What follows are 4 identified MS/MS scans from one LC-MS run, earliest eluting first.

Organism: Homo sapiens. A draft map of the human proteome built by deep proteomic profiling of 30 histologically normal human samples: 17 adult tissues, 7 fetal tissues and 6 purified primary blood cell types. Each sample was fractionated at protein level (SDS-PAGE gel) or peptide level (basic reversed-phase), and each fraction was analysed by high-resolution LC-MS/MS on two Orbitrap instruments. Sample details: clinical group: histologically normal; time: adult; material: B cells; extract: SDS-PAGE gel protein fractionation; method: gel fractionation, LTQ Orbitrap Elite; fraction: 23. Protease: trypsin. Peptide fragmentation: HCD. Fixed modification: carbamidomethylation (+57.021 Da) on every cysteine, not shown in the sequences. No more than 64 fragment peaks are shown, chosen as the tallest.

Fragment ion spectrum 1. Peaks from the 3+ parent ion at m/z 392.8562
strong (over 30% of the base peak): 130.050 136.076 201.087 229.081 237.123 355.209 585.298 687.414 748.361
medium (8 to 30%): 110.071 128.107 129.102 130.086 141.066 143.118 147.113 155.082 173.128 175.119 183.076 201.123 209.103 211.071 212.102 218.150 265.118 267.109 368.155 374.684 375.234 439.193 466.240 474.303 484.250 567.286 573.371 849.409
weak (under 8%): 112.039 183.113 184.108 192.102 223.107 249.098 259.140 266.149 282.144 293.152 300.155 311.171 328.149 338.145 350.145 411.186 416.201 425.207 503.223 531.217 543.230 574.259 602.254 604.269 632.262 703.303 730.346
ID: (ac)-DAVTYTEHAK
Chance of being right: 0.99
Peak labels: 110.071 = imm. H; 129.102 = y1-18; 130.050 = a1; 130.086 = y1-17; 136.076 = imm. Y; 147.113 = y1; 201.087 = a2; 201.123 = y2-17; 209.103 = int HA; 211.071 = b2-18; 218.150 = y2; 229.081 = b2; 237.123 = int TY-28; 249.098 = int EH-18; 265.118 = int TY; 267.109 = int EH; 293.152 = y5^2; 300.155 = a3; 328.149 = b3; 338.145 = int EHA; 350.145 = int TEH-18; 355.209 = y3; 368.155 = int TEH; 374.684 = y6^2; 411.186 = b4-18; 416.201 = y7-18^2; 425.207 = y7^2; 439.193 = int TEHA; 466.240 = y4-18; 484.250 = y4; 531.217 = int YTEH; 567.286 = y5-18; 585.298 = y5; 730.346 = y6-18; 748.361 = y6; 849.409 = y7

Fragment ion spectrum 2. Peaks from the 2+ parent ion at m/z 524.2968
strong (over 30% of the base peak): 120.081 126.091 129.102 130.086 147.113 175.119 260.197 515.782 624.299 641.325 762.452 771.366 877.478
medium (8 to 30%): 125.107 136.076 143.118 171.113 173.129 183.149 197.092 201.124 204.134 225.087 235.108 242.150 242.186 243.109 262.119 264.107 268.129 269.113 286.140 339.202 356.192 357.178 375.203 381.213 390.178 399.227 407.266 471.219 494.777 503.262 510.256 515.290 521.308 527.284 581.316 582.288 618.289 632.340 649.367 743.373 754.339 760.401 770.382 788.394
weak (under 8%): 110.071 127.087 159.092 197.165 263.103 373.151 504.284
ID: (ac)-KDLQNFLK
Chance of being right: 0.99
Peak labels: 120.081 = imm. F; 129.102 = y1-18; 130.086 = y1-17; 143.118 = a1; 147.113 = y1; 171.113 = b1; 242.150 = int LQ; 242.186 = y2-18; 243.109 = int QN; 260.197 = y2; 262.119 = int NF; 268.129 = b2-18; 269.113 = b2-17; 286.140 = b2; 356.192 = int LQN; 357.178 = int DLQ; 375.203 = int NFL; 381.213 = b3-18; 390.178 = int QNF; 399.227 = b3; 407.266 = y3; 471.219 = int DLQN; 503.262 = int LQNF; 504.284 = y4-17; 510.256 = b4-17; 515.290 = prec-18^2; 515.782 = prec-17^2; 521.308 = y4; 527.284 = b4; 624.299 = b5-17; 632.340 = y5-17; 641.325 = b5; 649.367 = y5; 760.401 = a6; 762.452 = y6; 770.382 = b6-18; 771.366 = b6-17; 788.394 = b6; 877.478 = y7

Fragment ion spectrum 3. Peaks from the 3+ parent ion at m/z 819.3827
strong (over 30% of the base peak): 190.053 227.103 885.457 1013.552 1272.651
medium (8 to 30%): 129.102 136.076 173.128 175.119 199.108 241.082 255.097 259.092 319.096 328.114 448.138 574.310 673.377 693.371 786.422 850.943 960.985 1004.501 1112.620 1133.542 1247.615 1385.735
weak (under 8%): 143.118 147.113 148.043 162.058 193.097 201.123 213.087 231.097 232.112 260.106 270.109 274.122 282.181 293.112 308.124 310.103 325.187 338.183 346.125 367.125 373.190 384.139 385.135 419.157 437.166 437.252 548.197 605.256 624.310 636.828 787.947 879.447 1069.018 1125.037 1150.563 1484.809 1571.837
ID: (carb)-M(ox)EESGYESVLCVKPDVHVYR
Chance of being right: 0.99
Peak labels: 136.076 = imm. Y; 175.119 = y1; 213.087 = int PD; 231.097 = int EE-28; 232.112 = int CV-28; 241.082 = int EE-18; 259.092 = int EE; 260.106 = int CV; 274.122 = int LC; 293.112 = int YE; 308.124 = int SGY; 328.114 = int EES-18; 338.183 = y2; 346.125 = int EES; 373.190 = int VLC; 385.135 = b3-64; 437.166 = int ESGY; 437.252 = y3; 574.310 = y4; 636.828 = y10^2; 673.377 = y5; 693.371 = y11^2; 786.422 = y13^2; 850.943 = y14^2; 885.457 = y7; 960.985 = y16^2; 1004.501 = y17^2; 1013.552 = y8; 1069.018 = y18^2; 1112.620 = y9; 1125.037 = y19-17^2; 1133.542 = y19^2; 1272.651 = y10; 1385.735 = y11; 1484.809 = y12; 1571.837 = y13

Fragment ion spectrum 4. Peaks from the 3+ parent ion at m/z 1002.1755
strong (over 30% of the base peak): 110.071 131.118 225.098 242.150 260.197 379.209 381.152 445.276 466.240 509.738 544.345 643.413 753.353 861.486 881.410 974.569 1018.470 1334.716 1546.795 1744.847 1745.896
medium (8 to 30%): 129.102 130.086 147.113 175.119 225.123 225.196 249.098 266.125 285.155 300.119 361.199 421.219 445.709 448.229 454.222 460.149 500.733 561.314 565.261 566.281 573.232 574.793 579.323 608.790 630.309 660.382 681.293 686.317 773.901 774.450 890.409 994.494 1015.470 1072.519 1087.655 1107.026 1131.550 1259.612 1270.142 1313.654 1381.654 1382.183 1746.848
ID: IQHSITAQDHQPTPDSCIISMVVGQLK picked at isotope +1
Chance of being right: 0.90
Peak labels: 110.071 = imm. H; 129.102 = y1-18; 130.086 = y1-17; 147.113 = y1; 225.098 = int HS; 225.123 = b2-17; 242.150 = b2; 260.197 = y2; 266.125 = int QH; 285.155 = int VGQ; 300.119 = int PDS; 361.199 = b3-18; 379.209 = b3; 381.152 = int QDH; 445.276 = y4; 448.229 = b4-18; 460.149 = int PDSC; 466.240 = b4; 544.345 = y5; 561.314 = b5-18; 566.281 = b10^2; 573.232 = int PDSCI; 579.323 = b5; 630.309 = b11^2; 643.413 = y6; 686.317 = int PDSCII; 773.901 = y14^2; 774.450 = y7; 861.486 = y8; 974.569 = y9; 994.494 = b9; 1015.470 = b18^2; 1087.655 = y10; 1107.026 = b20-17^2; 1131.550 = b10; 1259.612 = b11; 1334.716 = y12; 1546.795 = y14